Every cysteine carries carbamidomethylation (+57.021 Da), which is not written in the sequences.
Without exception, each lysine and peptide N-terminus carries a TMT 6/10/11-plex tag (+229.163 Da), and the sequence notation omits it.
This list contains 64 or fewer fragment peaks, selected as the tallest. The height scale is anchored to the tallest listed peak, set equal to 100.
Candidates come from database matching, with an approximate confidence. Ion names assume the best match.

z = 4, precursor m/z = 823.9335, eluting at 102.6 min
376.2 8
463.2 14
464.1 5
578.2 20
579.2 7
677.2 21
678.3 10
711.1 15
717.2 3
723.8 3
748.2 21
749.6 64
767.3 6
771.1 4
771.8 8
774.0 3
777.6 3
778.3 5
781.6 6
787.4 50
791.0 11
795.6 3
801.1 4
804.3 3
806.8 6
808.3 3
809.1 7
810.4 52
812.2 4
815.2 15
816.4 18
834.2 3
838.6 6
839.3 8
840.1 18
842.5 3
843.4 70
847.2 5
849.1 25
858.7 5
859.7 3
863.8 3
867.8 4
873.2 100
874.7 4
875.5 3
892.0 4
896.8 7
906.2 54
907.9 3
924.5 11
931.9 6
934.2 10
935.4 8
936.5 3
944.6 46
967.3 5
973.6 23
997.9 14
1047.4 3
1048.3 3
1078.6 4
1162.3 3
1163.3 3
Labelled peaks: 376.2 y(1) | 463.2 y(2) | 578.2 y(3) | 677.2 y(4) | 748.2 y(5) | 934.2 y(7) | 1047.4 y(8) | 997.9 b(16)++ | 787.4 b(19)+++ | 849.1 b(21)+++ | 749.6 y(18)+++ or b(18)+++ | 464.1 y(2) iso1 | 579.2 y(3) iso1 | 678.3 y(4) iso1
Putative peptide: GLIVTFDADRDEDAVFHDISVAVDSK
Conf.: confident
Elemental formula: C140[13C]8H232N34[15N]2O48 | Precursor error: +0.6 ppm | Matched intensity: 31% | Backbone bonds with an ion: 8 of 25 | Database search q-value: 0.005 | Protein's organism: Mus musculus | Neutral mass: 3291.705 Da | Order taken from the database: G1-F16, H17-D18, S20-V21

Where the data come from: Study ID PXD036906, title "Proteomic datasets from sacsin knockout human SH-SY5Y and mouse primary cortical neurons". The sample derives from Mus musculus. Digest: trypsin. The technique used to fragment the peptides was CID. Low-resolution MS/MS; allow 0.5 m/z on fragment masses.